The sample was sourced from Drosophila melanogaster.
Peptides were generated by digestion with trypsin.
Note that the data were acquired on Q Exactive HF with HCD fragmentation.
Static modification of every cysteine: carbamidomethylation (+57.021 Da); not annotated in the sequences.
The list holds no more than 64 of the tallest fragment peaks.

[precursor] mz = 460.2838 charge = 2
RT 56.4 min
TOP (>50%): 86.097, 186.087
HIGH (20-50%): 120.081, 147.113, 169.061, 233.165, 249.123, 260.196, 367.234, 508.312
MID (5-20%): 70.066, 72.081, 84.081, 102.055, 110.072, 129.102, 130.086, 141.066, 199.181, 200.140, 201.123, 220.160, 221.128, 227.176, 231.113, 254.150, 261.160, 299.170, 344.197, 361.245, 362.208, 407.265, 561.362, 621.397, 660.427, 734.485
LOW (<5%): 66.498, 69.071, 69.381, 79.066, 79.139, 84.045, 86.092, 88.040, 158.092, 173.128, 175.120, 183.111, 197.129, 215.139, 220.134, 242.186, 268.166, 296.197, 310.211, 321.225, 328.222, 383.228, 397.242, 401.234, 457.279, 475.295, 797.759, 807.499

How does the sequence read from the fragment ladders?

The 2+ precursor at m/z 460.2838 corresponds to a neutral mass of 918.553 Da.

For the y series, read from the C-terminus and start from water plus a proton (19.018):
y1 147.113: +128.095 = K
y2 260.196: +113.083 = L/I
y3 407.265: +147.069 = F
y4 508.312: +101.047 = T
y5 621.397: +113.085 = L/I
y6 734.485: +113.088 = L/I
Mass difference, last y ion to MH+: 185.08 = a gap that could be A + N, or G + Q

b series (read from the N-terminus; start 1.007, a proton):
b2 186.087: +185.080 = a gap that could be A + N, or G + Q
b3 299.170: +113.083 = L/I

From these steps alone: (185.080 Da)LLTFLK. Any L could be I.

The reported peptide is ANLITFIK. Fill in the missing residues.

185.080: AN, 185.080 by calculation
The whole peptide comes to 918.554 Da, against 918.553 measured.

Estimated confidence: 0.99
Assigned peaks:
  84.081 imm. K-NH3
  86.097 imm. L/I
  120.081 imm. F
  129.102 y1-H2O
  130.086 y1-NH3
  147.113 y1
  158.092 a2
  169.061 b2-NH3
  186.087 b2
  197.129 internal IT-H2O
  199.181 internal LI-CO
  215.139 internal IT
  221.128 internal TF-CO
  227.176 internal LI
  231.113 internal TF-H2O
  242.186 y2-H2O
  249.123 internal TF
  260.196 y2
  299.170 b3
  310.211 internal LIT-H2O
  328.222 internal LIT
  344.197 internal ITF-H2O
  362.208 internal ITF
  407.265 y3
  475.295 internal LITF
  508.312 y4
  621.397 y5
  734.485 y6
Likely co-fragmented peptide: IFVTVTIK, 2+, precursor 460.79. Ions: b2 261.160, y3 361.245, y5 561.362, y6 660.427, y7 807.499